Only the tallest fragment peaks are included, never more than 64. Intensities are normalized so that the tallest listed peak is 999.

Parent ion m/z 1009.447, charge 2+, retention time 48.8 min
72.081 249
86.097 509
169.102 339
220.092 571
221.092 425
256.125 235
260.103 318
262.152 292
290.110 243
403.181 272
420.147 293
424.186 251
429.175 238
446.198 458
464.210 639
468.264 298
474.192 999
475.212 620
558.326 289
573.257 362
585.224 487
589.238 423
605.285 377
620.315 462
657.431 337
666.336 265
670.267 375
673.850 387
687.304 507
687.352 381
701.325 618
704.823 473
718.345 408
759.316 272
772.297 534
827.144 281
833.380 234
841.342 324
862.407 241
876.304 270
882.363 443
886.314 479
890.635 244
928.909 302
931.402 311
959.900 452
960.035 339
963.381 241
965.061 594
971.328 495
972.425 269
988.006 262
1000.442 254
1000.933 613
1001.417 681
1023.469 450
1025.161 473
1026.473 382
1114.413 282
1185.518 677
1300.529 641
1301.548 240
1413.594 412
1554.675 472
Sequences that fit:
1. VGYGNNLDC[Carbamidomethyl]YNQRPFGSG (prob. 99%)
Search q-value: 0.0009; Measured neutral mass: 2016.879 Da; Termini: one end was not made by the enzyme; Residues the ladder does not order: Y3-N6, C9-Y10, N11-Q12, P14-F15, G16-G18
Labelled peaks:
72.081 249 imm V
86.097 509 imm L/I
169.102 339 n/a
220.092 571 y3
221.092 425 n/a
256.125 235 n/a
260.103 318 n/a
262.152 292 n/a
290.110 243 n/a
403.181 272 n/a
420.147 293 n/a
424.186 251 n/a
429.175 238 n/a
446.198 458 y5-H2O
464.210 639 y5
468.264 298 n/a
474.192 999 b5-NH3
475.212 620 n/a
558.326 289 n/a
573.257 362 n/a
585.224 487 n/a
589.238 423 n/a
605.285 377 n/a
620.315 462 y6
657.431 337 n/a
666.336 265 n/a
670.267 375 n/a
673.850 387 n/a
687.304 507 n/a
687.352 381 n/a
701.325 618 b7-NH3
704.823 473 n/a
718.345 408 b7
759.316 272 n/a
772.297 534 n/a
827.144 281 n/a
833.380 234 b8
841.342 324 y15-NH3^2+
862.407 241 y8
876.304 270 n/a
882.363 443 n/a
886.314 479 n/a
890.635 244 n/a
928.909 302 n/a
931.402 311 y16^2+
959.900 452 y17^2+
960.035 339 n/a
963.381 241 n/a
965.061 594 n/a
971.328 495 n/a
972.425 269 n/a
988.006 262 n/a
1000.442 254 parent-H2O^2+
1000.933 613 parent-NH3^2+
1001.417 681 n/a
1023.469 450 n/a
1025.161 473 n/a
1026.473 382 n/a
1114.413 282 n/a
1185.518 677 y10
1300.529 641 y11
1301.548 240 n/a
1413.594 412 y12
1554.675 472 b13

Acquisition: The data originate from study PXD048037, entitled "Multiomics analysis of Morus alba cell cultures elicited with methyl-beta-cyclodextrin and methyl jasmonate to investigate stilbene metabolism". The sample originates from Morus alba. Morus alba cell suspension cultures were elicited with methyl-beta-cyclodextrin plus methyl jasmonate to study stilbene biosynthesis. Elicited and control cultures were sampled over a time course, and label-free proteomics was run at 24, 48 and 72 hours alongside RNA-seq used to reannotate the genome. Sample details: material: suspension culture cells; extract: total protein, phenol extraction, tryptic digest. Proteins were subjected to digestion with trypsin. MS2 spectra: CID, acquired on 6550 iFunnel Q-TOF LC/MS.